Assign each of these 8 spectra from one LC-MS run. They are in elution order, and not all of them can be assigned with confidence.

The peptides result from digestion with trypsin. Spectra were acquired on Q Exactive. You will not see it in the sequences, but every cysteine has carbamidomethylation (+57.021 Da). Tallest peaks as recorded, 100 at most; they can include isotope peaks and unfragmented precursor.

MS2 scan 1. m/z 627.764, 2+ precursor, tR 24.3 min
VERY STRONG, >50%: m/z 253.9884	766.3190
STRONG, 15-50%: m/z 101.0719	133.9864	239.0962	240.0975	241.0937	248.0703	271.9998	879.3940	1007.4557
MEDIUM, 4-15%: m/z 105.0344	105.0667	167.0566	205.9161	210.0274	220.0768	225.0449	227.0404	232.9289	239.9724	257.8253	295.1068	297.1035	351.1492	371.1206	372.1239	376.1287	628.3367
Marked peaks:
| m/z | ion |
|---|---|
| 766.3190 | y6 |
| 879.3940 | y7 +I |
| 1007.4557 | y8 +Q |
| 248.0703 | b2 +SC |
| 376.1287 | b3 +Q |
| 220.0768 | a2 |
| 101.0719 | immonium Q |
Peptide: SCQISCEQSR
Confidence: 45%
Runners-up: SCQLSCEQSR (prob. 45%)
The I/L forms fit the peaks equally well.

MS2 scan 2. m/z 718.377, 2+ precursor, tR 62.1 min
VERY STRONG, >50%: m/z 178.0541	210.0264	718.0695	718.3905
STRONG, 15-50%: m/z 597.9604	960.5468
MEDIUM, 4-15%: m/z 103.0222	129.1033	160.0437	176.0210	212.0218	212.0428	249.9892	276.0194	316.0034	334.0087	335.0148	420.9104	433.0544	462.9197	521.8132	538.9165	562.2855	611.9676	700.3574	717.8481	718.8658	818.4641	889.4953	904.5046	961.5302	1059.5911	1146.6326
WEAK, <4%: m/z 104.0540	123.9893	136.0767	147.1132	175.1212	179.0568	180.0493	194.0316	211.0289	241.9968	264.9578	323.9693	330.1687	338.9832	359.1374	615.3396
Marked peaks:
| m/z | ion |
|---|---|
| 147.1132 | y1 +K |
| 818.4641 | y7 |
| 889.4953 | y8 +A |
| 960.5468 | y9 +A |
| 1059.5911 | y10 +V |
| 1146.6326 | y11 +S |
| 129.1033 | y1-H2O |
| 615.3396 | y12-H2O++ |
| 359.1374 | b4-H2O |
| 104.0540 | immonium M |
Peptide: MGTSVAALETAEKK
Confidence: 90%

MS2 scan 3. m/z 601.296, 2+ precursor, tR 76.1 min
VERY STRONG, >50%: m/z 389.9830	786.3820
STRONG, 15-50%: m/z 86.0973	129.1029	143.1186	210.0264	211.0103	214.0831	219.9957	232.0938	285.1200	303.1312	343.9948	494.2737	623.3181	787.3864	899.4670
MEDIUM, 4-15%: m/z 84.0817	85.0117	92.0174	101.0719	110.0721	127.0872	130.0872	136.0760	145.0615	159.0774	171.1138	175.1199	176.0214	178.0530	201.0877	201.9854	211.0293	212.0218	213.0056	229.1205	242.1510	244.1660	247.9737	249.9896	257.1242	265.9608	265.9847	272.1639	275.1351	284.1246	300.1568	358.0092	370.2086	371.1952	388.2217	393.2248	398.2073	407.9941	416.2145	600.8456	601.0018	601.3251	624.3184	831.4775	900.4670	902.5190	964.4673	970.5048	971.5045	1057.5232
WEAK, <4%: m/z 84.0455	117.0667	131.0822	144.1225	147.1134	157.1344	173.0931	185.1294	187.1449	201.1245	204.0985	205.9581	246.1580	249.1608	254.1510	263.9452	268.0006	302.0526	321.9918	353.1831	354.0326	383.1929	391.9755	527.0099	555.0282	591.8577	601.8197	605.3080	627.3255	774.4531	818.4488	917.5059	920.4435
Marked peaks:
| m/z | ion |
|---|---|
| 175.1199 | y1 +R |
| 246.1580 | y2 +A |
| 393.2248 | y3 +F |
| 494.2737 | y4 +T |
| 623.3181 | y5 +E |
| 786.3820 | y6 +Y |
| 899.4670 | y7 +L |
| 970.5048 | y8 +A |
| 145.0615 | b2 +SG |
| 232.0938 | b3 +S |
| 303.1312 | b4 +A |
| 416.2145 | b5 +L |
| 605.3080 | y5-H2O |
| 214.0831 | b3-H2O |
| 285.1200 | b4-H2O |
| 398.2073 | b5-H2O |
| 117.0667 | a2 |
| 204.0985 | a3 |
| 275.1351 | a4 |
| 388.2217 | a5 |
| 131.0822 | SA-CO internal |
| 157.1344 | AL-CO internal |
| 159.0774 | SA internal |
| 185.1294 | AL internal |
| 254.1510 | SAL-H2O internal |
| 272.1639 | SAL internal |
| 84.0455 | immonium E-H2O |
| 86.0973 | immonium L/I |
| 136.0760 | immonium Y |
| 624.3184 | y5 13C |
| 787.3864 | y6 13C |
| 900.4670 | y7 13C |
| 971.5045 | y8 13C |
Peptide: SGSALYETFAR
Confidence: 99%
Probably co-isolated: AEVAGPGFVNLK (2+), giving y1 147.1134, b2 201.0877, b3 300.1568, b4 371.1952, y7 774.4531, y8 831.4775, y9 902.5190

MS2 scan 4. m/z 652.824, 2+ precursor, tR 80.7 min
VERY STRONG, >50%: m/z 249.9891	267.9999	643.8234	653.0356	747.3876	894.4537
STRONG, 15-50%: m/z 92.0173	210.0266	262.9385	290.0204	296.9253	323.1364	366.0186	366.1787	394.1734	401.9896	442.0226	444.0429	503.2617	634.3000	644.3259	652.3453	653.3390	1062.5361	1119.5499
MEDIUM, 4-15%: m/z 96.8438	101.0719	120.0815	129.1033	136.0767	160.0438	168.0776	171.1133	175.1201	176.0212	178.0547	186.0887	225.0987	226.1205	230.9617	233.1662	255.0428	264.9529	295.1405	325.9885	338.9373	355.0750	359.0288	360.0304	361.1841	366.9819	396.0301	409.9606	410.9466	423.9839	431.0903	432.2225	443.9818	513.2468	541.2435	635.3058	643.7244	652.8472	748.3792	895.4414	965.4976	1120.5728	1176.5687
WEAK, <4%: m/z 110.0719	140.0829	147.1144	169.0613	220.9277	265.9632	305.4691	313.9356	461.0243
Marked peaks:
| m/z | ion |
|---|---|
| 175.1201 | y1 +R |
| 361.1841 | y3 +GE |
| 432.2225 | y4 +A |
| 503.2617 | y5 +A |
| 634.3000 | y6 +M |
| 747.3876 | y7 +L |
| 894.4537 | y8 +F |
| 965.4976 | y9 +A |
| 1062.5361 | y10 +P |
| 1119.5499 | y11 +G |
| 1176.5687 | y12 +G |
| 186.0887 | b2 +QG |
| 168.0776 | b2-H2O |
| 169.0613 | b2-NH3 |
| 225.0987 | b3-H2O |
| 323.1364 | b4-NH3 |
| 394.1734 | b5-NH3 |
| 541.2435 | b6-NH3 |
| 101.0719 | a1 |
| 643.8234 | precursor-H2O++ |
| 226.1205 | GPA internal |
| 120.0815 | immonium F |
| 635.3058 | y6 13C |
| 644.3259 | precursor-H2O++ 13C |
Peptide: QGGPAFLMAAGER
Confidence: 99%

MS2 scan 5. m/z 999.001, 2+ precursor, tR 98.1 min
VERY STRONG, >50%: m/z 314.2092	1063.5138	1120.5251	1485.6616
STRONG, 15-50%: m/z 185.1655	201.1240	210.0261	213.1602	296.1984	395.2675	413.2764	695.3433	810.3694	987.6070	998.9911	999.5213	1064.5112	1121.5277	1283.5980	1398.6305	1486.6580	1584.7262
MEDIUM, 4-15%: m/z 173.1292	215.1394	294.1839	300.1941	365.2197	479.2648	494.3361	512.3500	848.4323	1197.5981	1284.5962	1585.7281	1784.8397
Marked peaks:
| m/z | ion |
|---|---|
| 294.1839 | y2 +FK |
| 365.2197 | y3 +A |
| 479.2648 | y4 +N |
| 695.3433 | y6 +SE |
| 810.3694 | y7 +D |
| 1063.5138 | y10 +PGV |
| 1120.5251 | y11 +G |
| 1283.5980 | y12 +Y |
| 1398.6305 | y13 +D |
| 1485.6616 | y14 +S |
| 1584.7262 | y15 +V |
| 1784.8397 | y17 +TV |
| 213.1602 | b2 +VI |
| 314.2092 | b3 +T |
| 413.2764 | b4 +V |
| 512.3500 | b5 +V |
| 296.1984 | b3-H2O |
| 395.2675 | b4-H2O |
| 494.3361 | b5-H2O |
| 185.1655 | a2 |
| 173.1292 | TV-CO internal |
| 201.1240 | TV internal |
| 215.1394 | IT internal |
| 300.1941 | TVV internal |
| 1064.5112 | y10 13C |
| 1121.5277 | y11 13C |
| 1284.5962 | y12 13C |
| 1486.6580 | y14 13C |
| 1585.7281 | y15 13C |
Peptide: VITVVSDYGPGVDSENAFK
Confidence: 99%

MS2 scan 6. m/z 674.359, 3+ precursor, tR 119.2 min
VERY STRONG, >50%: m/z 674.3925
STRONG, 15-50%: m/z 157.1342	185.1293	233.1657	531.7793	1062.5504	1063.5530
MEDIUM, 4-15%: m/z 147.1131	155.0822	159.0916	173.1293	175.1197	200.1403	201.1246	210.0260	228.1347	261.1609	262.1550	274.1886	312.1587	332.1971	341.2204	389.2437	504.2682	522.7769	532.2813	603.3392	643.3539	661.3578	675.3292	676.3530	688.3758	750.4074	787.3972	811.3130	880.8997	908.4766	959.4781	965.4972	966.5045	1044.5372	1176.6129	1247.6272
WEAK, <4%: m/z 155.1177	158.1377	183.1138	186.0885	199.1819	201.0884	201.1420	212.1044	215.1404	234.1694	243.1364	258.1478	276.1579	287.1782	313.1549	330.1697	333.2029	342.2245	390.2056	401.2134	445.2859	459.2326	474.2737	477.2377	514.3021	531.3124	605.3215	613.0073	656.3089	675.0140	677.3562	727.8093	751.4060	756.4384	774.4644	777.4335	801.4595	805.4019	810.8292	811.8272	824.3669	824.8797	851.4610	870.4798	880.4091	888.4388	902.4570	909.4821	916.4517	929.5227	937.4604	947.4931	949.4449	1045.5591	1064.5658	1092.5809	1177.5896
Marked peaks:
| m/z | ion |
|---|---|
| 147.1131 | y1 +K |
| 276.1579 | y2 +E |
| 389.2437 | y3 +I |
| 504.2682 | y4 +D |
| 603.3392 | y5 +V |
| 750.4074 | y6 +F |
| 851.4610 | y7 +T |
| 908.4766 | y8 +G |
| 965.4972 | y9 +G |
| 1062.5504 | y10 +P |
| 531.7793 | y10++ |
| 1176.6129 | y11 +N |
| 1247.6272 | y12 +A |
| 185.1293 | b2 +AI |
| 332.1971 | b3 +F |
| 445.2859 | b4 +I |
| 661.3578 | b6 +ES |
| 258.1478 | y2-H2O |
| 947.4931 | y9-H2O |
| 1044.5372 | y10-H2O |
| 522.7769 | y10-H2O++ |
| 643.3539 | b6-H2O |
| 756.4384 | b7-H2O |
| 157.1342 | a2 |
| 155.0822 | PG internal |
| 173.1293 | SL-CO internal |
| 183.1138 | SL-H2O internal |
| 186.0885 | AN internal |
| 201.1246 | SL internal |
| 212.1044 | NP internal |
| 215.1404 | IE-CO internal |
| 233.1657 | IF-CO internal |
| 243.1364 | IE internal |
| 261.1609 | IF internal |
| 312.1587 | IES-H2O internal |
| 313.1549 | PGGT internal |
| 330.1697 | IES internal |
| 390.2056 | FIE internal |
| 477.2377 | FIES internal |
| 158.1377 | a2 13C |
| 234.1694 | IF-CO internal 13C |
| 333.2029 | b3 13C |
| 532.2813 | y10++ 13C |
| 751.4060 | y6 13C |
| 909.4821 | y8 13C |
| 966.5045 | y9 13C |
| 1063.5530 | y10 13C |
| 1064.5658 | y10 13C2 |
Peptide: AIFIESLANPGGTFVDIEK
Confidence: 99%

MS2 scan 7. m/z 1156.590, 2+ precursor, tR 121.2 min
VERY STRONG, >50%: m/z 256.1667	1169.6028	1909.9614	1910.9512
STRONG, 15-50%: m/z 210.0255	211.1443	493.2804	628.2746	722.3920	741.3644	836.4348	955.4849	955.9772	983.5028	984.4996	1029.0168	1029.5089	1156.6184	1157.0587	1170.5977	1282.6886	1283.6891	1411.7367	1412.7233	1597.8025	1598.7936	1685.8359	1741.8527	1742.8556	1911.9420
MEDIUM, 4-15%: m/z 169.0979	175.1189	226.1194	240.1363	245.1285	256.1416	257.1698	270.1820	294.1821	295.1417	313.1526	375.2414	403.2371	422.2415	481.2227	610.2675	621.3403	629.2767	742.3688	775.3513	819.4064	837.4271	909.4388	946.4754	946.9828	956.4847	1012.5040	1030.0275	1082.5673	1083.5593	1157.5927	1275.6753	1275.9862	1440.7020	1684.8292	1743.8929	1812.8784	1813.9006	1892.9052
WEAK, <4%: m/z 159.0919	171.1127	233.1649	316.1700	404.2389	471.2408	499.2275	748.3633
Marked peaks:
| m/z | ion |
|---|---|
| 294.1821 | y2 +FK |
| 422.2415 | y3 +Q |
| 493.2804 | y4 +A |
| 621.3403 | y5 +Q |
| 722.3920 | y6 +T |
| 836.4348 | y7 +N |
| 983.5028 | y8 +F |
| 1029.0168 | y18++ |
| 256.1667 | b3 +AAI |
| 819.4064 | y7-NH3 |
| 226.1194 | PAG internal |
| 313.1526 | PAGS internal |
| 628.2746 | PAGSWE internal |
| 159.0919 | immonium W |
| 257.1698 | b3 13C |
| 629.2767 | PAGSWE internal 13C |
| 984.4996 | y8 13C |
Peptide: AAIYPAGSWEIGLFNTQAQFK
Confidence: 90%

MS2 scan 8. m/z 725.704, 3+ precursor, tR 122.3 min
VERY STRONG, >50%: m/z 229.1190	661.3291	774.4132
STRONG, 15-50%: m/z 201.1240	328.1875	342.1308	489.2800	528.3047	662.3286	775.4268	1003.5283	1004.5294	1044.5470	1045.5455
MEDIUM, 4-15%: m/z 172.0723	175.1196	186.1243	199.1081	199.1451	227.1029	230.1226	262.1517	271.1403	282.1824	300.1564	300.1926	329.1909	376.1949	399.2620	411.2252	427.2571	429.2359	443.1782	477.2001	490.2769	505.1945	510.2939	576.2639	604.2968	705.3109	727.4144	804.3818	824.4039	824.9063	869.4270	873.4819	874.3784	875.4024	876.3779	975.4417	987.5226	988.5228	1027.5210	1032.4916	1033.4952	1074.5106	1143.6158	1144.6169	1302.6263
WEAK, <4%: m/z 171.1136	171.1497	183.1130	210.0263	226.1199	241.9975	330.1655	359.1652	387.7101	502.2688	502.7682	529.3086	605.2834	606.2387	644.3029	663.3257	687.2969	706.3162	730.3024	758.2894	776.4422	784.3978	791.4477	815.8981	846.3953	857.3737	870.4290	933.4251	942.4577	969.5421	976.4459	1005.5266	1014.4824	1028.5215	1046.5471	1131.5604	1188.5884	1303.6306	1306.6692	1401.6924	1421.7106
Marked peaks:
| m/z | ion |
|---|---|
| 175.1196 | y1 +R |
| 262.1517 | y2 +S |
| 376.1949 | y3 +N |
| 489.2800 | y4 +L |
| 661.3291 | y6 +GD |
| 774.4132 | y7 +I |
| 387.7101 | y7++ |
| 873.4819 | y8 +V |
| 987.5226 | y9 +N |
| 1044.5470 | y10 +G |
| 1143.6158 | y11 +V |
| 1306.6692 | y12 +Y |
| 1421.7106 | y13 +D |
| 824.4039 | y15++ +PE |
| 229.1190 | b2 +VE |
| 328.1875 | b3 +V |
| 427.2571 | b4 +V |
| 528.3047 | b5 +T |
| 869.4270 | b8 +PED |
| 1032.4916 | b9 +Y |
| 1131.5604 | b10 +V |
| 1188.5884 | b11 +G |
| 1302.6263 | b12 +N |
| 1401.6924 | b13 +V |
| 359.1652 | y3-NH3 |
| 644.3029 | y6-NH3 |
| 1027.5210 | y10-NH3 |
| 815.8981 | y15-NH3++ |
| 510.2939 | b5-H2O |
| 1014.4824 | b9-H2O |
| 201.1240 | a2 |
| 300.1926 | a3 |
| 399.2620 | a4 |
| 171.1136 | IG internal |
| 171.1497 | VV-CO internal |
| 172.0723 | GN internal |
| 199.1081 | TP internal |
| 199.1451 | VV internal |
| 227.1029 | PE internal |
| 271.1403 | VGN internal |
| 342.1308 | PED internal |
| 429.2359 | EVVT internal |
| 443.1782 | TPED internal |
| 505.1945 | PEDY internal |
| 230.1226 | b2 13C |
| 329.1909 | b3 13C |
| 529.3086 | b5 13C |
| 662.3286 | y6 13C |
| 663.3257 | y6 13C2 |
| 824.9063 | y15++ 13C |
| 870.4290 | b8 13C |
| 988.5228 | y9 13C |
| 1028.5215 | y10-NH3 13C |
| 1033.4952 | b9 13C |
| 1045.5455 | y10 13C |
| 1046.5471 | y10 13C2 |
| 1144.6169 | y11 13C |
| 1303.6306 | b12 13C |
Peptide: VEVVTPEDYVGNVIGDLNSR
Confidence: 99%